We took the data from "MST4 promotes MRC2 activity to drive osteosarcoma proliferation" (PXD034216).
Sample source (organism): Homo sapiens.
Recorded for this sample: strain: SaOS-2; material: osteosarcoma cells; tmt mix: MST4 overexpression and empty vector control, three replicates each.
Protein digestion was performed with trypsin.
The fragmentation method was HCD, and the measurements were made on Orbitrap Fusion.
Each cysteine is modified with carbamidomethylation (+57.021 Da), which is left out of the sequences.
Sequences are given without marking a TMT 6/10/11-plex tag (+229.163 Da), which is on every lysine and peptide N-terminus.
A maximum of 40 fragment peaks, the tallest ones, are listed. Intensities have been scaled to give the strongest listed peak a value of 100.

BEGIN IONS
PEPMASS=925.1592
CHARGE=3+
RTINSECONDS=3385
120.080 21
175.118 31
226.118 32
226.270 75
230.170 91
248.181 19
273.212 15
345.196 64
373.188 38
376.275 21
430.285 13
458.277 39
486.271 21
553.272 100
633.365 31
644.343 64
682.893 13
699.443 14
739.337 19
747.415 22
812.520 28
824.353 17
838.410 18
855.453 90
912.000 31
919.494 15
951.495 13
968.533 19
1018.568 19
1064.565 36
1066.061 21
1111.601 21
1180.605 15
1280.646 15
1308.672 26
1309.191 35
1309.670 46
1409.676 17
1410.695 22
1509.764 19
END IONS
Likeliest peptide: DIADTYKVETDIIVADFSSGR [firm]
Elemental formula: C117[13C]8H199N27[15N]2O41; Matched intensity: 60%; Cleavages seen: 12 of 20; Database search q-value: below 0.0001; From protein: Inactive hydroxysteroid dehydrogenase-like protein 1 (HSDL1, Q3SXM5); Location: 110-130; Neutral mass: 2772.456 Da; Residues whose order the peaks leave open: A3-D4, T5-K7, T10-D11, A15-D16, F17-G20
Marked peaks:
120.080  immonium F
175.118  y1
230.170  intact tag
345.196  b1
430.285  a2
458.277  b2
553.272  y5
633.365  b7²⁺
644.343  b4
682.893  b8²⁺
739.337  y7
747.415  b9²⁺
838.410  y8
855.453  b11²⁺
912.000  b12²⁺
919.494  prec-NH3³⁺
951.495  y9
968.533  b13²⁺
1064.565  y10
1280.646  y12
1409.676  y13